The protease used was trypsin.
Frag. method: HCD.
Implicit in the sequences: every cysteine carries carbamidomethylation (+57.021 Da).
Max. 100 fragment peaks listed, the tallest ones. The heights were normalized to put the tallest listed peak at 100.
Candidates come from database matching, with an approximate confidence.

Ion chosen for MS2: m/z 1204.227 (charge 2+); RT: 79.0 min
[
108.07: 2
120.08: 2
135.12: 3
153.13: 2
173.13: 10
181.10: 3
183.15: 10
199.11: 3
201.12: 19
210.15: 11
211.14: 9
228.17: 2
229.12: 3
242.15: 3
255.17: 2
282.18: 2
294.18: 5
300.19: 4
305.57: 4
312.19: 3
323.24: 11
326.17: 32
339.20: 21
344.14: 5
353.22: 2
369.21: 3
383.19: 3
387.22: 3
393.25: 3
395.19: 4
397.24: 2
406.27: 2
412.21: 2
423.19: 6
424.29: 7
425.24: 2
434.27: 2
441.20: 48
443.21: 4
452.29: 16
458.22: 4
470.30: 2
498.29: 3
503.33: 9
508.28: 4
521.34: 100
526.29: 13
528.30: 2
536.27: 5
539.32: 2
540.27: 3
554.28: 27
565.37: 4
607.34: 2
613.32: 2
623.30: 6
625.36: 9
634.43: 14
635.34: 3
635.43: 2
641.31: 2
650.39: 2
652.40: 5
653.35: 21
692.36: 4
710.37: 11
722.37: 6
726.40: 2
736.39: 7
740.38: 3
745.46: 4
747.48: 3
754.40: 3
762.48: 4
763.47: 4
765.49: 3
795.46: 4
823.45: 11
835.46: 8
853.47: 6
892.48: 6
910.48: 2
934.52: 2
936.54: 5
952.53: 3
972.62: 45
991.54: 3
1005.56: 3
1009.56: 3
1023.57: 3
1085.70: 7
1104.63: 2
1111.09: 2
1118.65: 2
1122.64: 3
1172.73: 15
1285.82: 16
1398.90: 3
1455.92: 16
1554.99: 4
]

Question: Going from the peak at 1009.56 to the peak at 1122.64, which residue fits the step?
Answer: Gap 113.08: leucine or isoleucine (L/I), residue mass 113.08.

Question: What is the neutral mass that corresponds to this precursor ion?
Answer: The neutral mass is 2406.439 Da, from (m/z − 1.00728) × 2.

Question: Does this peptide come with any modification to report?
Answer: Yes, it carries a heavy SILAC label on K23.

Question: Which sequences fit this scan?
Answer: SLVPLDDLVGIISLPLQIPTLGK[+6.0201]
How sure: confident, 99%

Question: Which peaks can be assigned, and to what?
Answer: 153.13 y_1, 210.15 y_2, 323.24 y_3, 424.29 y_4, 521.34 y_5, 762.48 y_7, 972.62 y_9, 1085.70 y_10, 1172.73 y_11, 1285.82 y_12, 1398.90 y_13, 1455.92 y_14, 1554.99 y_15, 201.12 b_2, 300.19 b_3, 397.24 b_4, 625.36 b_6, 740.38 b_7, 853.47 b_8, 952.53 b_9, 1009.56 b_10, 1122.64 b_11, 135.12 y_1-H2O, 406.27 y_4-H2O, 503.33 y_5-H2O, 745.46 y_7-NH3, 282.18 b_3-H2O, 607.34 b_6-H2O, 722.37 b_7-H2O, 835.46 b_8-H2O, 934.52 b_9-H2O, 991.54 b_10-H2O, 1104.63 b_11-H2O, 173.13 a_2, 181.10 int. PT-H2O, 183.15 int. PL-CO, 199.11 int. PT, 211.14 int. PL, 229.12 int. LD, 242.15 int. LQ, 294.18 int. IPT-H2O, 312.19 int. IPT, 326.17 int. PLD, 339.20 int. PLQ, 344.14 int. LDD, 369.21 int. PTLG, 425.24 int. VPLD, 441.20 int. PLDD, 443.21 int. DDLV, 452.29 int. LPLQ, 554.28 int. PLDDL, 650.39 int. PLQIPT, 653.35 int. PLDDLV

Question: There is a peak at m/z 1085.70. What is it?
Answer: m/z 1085.70 is labelled y_10, which refers to the last 10 residues (LPLQIPTLGK), charge 1+.

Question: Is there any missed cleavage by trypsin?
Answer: No missed cleavages.

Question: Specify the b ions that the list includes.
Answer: b2, b3, b4, b6, b7, b8, b9, b10 and b11.